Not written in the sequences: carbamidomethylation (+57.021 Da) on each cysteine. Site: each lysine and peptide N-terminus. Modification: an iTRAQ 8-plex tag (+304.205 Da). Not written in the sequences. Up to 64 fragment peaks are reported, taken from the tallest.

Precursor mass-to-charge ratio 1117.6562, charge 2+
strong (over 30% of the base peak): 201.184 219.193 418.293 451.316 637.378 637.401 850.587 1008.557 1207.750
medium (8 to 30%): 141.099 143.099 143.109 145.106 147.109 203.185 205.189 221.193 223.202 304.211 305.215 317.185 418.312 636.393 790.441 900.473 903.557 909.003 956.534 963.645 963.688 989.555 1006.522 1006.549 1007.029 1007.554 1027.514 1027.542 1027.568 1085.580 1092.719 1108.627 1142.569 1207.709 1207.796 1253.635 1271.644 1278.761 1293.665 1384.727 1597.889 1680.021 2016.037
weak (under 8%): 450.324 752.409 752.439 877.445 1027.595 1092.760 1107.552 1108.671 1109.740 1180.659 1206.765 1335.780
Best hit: IKLEDAGFDWK
Match confidence: secure
Molecular formula: C83[13C]21H164N23[15N]3O27
Matched intensity: 36%
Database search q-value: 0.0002
Precursor neutral mass: 2233.298 Da
Order not shown by the fragments: A6-F8
Annotation:
- 418.29: b1
- 451.32: y1
- 637.40: y2
- 752.44: y3
- 790.44: b9-H2O++
- 850.59: b2
- 909.00: y10++
- 963.69: b3
- 1027.54: y6
- 1092.72: b4
- 1108.63: prec-H2O++
- 1142.57: y7
- 1207.75: b5
- 1253.64: y8-H2O
- 1271.64: y8
- 1384.73: y9
- 1597.89: b9

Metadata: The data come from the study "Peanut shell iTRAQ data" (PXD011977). The sample was prepared from Arachis hypogaea. Sample details: run type: fraction series; material: shell; extract: high-pH reversed-phase peptide fraction; itraq channels: mixed treatment conditions. Proteolytic enzyme: trypsin. Data acquired on TripleTOF 5600.